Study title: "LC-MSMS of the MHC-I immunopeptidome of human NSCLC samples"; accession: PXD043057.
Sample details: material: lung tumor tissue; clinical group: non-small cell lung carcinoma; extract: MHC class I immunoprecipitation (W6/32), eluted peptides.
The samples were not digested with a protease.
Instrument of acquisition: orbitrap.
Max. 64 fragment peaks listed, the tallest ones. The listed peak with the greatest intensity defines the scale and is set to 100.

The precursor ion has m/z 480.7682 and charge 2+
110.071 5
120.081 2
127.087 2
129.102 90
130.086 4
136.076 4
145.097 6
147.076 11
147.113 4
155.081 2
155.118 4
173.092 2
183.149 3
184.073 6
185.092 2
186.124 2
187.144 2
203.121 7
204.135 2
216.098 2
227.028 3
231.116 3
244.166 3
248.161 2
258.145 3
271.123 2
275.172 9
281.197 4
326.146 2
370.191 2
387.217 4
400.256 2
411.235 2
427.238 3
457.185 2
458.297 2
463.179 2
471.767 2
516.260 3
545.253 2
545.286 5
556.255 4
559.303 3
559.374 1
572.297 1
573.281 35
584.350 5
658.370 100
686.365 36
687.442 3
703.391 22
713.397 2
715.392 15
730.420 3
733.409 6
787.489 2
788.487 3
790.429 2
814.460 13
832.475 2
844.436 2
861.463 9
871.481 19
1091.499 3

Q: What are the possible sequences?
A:
- VMREGIKGA (99%)

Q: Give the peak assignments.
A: 147.076 y2, 203.121 a2, 231.116 b2, 258.145 y3-NH3, 275.172 y3, 370.191 b3-NH3, 387.217 b3, 427.238 b8-H2O^2, 471.767 parent-H2O^2, 516.260 b4, 545.286 a5, 556.255 b5-NH3, 573.281 b5, 658.370 a6, 686.365 b6, 713.397 y7-NH3, 730.420 y7, 814.460 b7, 844.436 y8-NH3, 861.463 y8, 871.481 b8

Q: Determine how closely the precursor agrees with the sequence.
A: The deviation from the calculated m/z of 480.7684 is -0.4 ppm.

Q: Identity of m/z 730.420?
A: m/z 730.420: y7, the last 7 residues (REGIKGA), charge 1+.